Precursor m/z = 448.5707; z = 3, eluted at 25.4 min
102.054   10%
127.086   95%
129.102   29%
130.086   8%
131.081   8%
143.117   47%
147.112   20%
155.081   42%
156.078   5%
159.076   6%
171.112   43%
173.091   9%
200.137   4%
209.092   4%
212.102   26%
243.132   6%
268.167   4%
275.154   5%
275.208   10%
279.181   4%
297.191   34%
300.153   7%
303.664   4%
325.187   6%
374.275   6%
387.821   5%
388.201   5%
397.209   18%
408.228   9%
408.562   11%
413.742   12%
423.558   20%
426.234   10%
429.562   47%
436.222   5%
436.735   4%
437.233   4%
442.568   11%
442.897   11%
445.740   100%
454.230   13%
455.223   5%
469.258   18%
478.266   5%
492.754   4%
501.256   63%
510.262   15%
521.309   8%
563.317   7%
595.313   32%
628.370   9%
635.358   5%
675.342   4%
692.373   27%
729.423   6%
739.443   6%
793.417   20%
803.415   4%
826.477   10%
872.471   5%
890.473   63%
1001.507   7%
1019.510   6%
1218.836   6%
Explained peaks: 147.112 y1 +K | 275.208 y2 +K | 374.275 y3 +V | 521.309 y4 +M(ox) | 635.358 y5 +N | 692.373 y6 +G | 793.417 y7 +T | 890.473 y8 +P | 445.740 y8^2 | 1019.510 y9 +E | 510.262 y9^2 | 595.313 y11^2 +GI | 397.209 y11^3 | 429.562 y12^3 +P | 155.081 b2 +GP | 212.102 b3 +G | 325.187 b4 +I | 454.230 b5 +E | 129.102 y1-H2O | 130.086 y1-NH3 | 675.342 y6-NH3 | 729.423 y7-CH4SO | 826.477 y8-CH4SO | 872.471 y8-H2O | 413.742 y8-CH4SO^2 | 436.735 y8-H2O^2 | 1001.507 y9-H2O | 478.266 y9-CH4SO^2 | 501.256 y9-H2O^2 | 563.317 y11-CH4SO^2 | 436.222 b5-H2O | 127.086 a2 | 297.191 a4 | 426.234 a5 | 442.568 prec-H2O^3 | 442.897 prec-NH3^3 | 131.081 internal TG-CO | 143.117 internal GI-CO | 159.076 internal TG | 171.112 internal GI | 243.132 internal IE | 268.167 internal PGI | 300.153 internal GIE | 102.054 Imm-E | 437.233 y8-H2O^2 13C
Best hit: GPGIEPTGNM(ox)VKK
Confidence: confident, 99%
PTMs: oxidation on M10
Mass error: -0.9 ppm
Matched intensity: 87%
Measured neutral mass: 1342.690 Da
Order not fixed by the main ion series: none

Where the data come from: This one is from Homo sapiens. Spectra were acquired by HCD fragmentation.